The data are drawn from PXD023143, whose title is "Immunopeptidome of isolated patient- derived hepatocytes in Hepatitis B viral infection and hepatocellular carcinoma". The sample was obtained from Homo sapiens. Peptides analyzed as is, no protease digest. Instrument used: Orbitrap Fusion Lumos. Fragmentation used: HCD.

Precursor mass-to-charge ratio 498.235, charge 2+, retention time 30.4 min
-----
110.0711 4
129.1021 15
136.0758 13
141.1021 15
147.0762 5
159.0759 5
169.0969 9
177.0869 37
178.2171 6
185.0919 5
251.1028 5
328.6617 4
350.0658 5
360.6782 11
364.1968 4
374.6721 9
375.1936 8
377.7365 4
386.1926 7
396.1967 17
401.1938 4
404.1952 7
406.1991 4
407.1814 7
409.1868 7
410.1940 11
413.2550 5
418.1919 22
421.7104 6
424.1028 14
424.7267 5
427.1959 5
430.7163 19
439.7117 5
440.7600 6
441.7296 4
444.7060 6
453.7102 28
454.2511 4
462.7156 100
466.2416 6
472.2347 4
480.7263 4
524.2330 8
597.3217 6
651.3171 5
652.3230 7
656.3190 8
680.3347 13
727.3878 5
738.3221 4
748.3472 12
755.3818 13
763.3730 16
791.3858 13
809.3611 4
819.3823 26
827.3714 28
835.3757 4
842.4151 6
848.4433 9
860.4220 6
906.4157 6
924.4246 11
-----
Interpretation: APM[Oxidation]RPSYSA (confidence 99%)
Modifications: oxidation on M3 | Molecular formula: C42H66N12O14S | Calculated monoisotopic mass: 994.4542 Da | Bonds covered: 7 of 8 | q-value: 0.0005 | Protein: Tensin-1 (TNS1, Q9HBL0) | Location: 701-709 | Species: Homo sapiens | Precursor neutral mass: 994.455 Da | Residues whose order the peaks leave open: P5-S6
Matched peaks:
mz,ion
136.0758,imm(Y)
141.1021,a2
159.0759,y2-H2O
169.0969,b2
177.0869,y2
185.0919,internal PS
251.1028,internal SY
328.6617,b6²⁺
401.1938,internal PM[Oxidation]R
410.1940,b7²⁺
430.7163,y8-CH4SO²⁺
444.7060,b8-H2O²⁺
453.7102,b8²⁺
462.7156,y8²⁺
472.2347,b4
524.2330,y5
656.3190,b6
680.3347,y6
748.3472,internal PM[Oxidation]RPSY
755.3818,b7-CH4SO
763.3730,y7-CH4SO
791.3858,a7
809.3611,y7-H2O
819.3823,b7
827.3714,y7
842.4151,b8-CH4SO
860.4220,y8-CH4SO
906.4157,b8
924.4246,y8